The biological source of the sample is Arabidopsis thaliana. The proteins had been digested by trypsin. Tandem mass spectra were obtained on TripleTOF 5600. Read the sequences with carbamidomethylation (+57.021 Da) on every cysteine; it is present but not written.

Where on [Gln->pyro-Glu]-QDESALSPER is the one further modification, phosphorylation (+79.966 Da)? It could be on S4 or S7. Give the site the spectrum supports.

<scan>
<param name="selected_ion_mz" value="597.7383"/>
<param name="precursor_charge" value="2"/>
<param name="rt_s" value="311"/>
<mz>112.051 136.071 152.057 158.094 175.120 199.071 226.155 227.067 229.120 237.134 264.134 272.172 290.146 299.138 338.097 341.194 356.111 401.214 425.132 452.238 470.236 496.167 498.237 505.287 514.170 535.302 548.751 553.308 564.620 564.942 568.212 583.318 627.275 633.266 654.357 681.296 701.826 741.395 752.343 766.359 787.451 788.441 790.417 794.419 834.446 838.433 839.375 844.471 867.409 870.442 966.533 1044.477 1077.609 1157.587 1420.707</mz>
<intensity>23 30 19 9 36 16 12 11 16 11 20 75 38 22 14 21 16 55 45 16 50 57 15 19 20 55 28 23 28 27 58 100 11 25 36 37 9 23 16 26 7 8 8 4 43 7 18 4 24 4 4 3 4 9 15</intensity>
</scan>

The site turns out to be S7: [Gln->pyro-Glu]-QDESALS[Phospho]PER. Ion evidence (b5 at 514.170, y4 at 568.212 and y5 at 681.296) fits S7, not S4.

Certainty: 0.99
Fragment matches: y1-NH3 158.094, y1 175.120, a2 199.071, b2 227.067, b3-H2O 338.097, b3 356.111, y3 401.214, b4-H2O 425.132, y4-H3PO4 470.236, b5-H2O 496.167, b5 514.170, precursor-H3PO4 2+ 548.751, y4 568.212, y5-H3PO4 583.318, y6-H3PO4 654.357, y5 681.296, y7-H3PO4 741.395, y6 752.343, y7 839.375, y8-H3PO4 870.442